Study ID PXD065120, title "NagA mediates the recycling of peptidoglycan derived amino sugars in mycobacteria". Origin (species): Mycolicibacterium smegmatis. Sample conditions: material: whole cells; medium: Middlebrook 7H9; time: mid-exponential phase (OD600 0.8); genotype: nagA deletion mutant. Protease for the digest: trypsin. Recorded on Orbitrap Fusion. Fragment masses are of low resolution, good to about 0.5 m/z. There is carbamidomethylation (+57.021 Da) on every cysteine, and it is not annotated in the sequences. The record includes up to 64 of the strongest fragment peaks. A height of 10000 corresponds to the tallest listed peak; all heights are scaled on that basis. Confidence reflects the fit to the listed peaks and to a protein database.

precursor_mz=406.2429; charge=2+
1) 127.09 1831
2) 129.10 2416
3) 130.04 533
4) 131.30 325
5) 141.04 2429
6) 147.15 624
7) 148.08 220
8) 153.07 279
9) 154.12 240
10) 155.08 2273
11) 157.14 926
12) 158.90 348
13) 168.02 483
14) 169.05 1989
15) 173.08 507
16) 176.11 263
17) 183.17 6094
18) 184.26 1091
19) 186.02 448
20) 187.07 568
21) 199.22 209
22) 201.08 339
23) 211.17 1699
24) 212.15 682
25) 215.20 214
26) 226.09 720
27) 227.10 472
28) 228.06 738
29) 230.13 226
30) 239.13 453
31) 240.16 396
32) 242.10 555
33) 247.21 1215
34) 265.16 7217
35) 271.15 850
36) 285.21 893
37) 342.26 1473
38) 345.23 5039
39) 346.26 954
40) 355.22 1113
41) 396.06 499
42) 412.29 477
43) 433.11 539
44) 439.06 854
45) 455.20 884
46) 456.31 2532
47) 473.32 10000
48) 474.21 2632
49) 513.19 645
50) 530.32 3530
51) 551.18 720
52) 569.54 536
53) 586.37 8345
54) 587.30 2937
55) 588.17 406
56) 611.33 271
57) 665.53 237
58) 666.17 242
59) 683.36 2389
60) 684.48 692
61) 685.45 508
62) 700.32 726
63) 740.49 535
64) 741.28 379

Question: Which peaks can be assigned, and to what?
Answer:
y3 +GLR: 345.23
y4 +Q: 473.32
y5 +L: 586.37
y6 +P: 683.36
y6²⁺: 342.26
y7 +G: 740.49
b2 +AG: 129.10
b3 +P: 226.09
y1-H2O: 157.14
y2-NH3: 271.15
y4-NH3: 456.31
y4 iso1: 474.21
y5 iso1: 587.30
y6 iso1: 684.48

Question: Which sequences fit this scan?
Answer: AGPLQGLR, confident, 99%

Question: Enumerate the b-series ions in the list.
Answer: b2 and b3.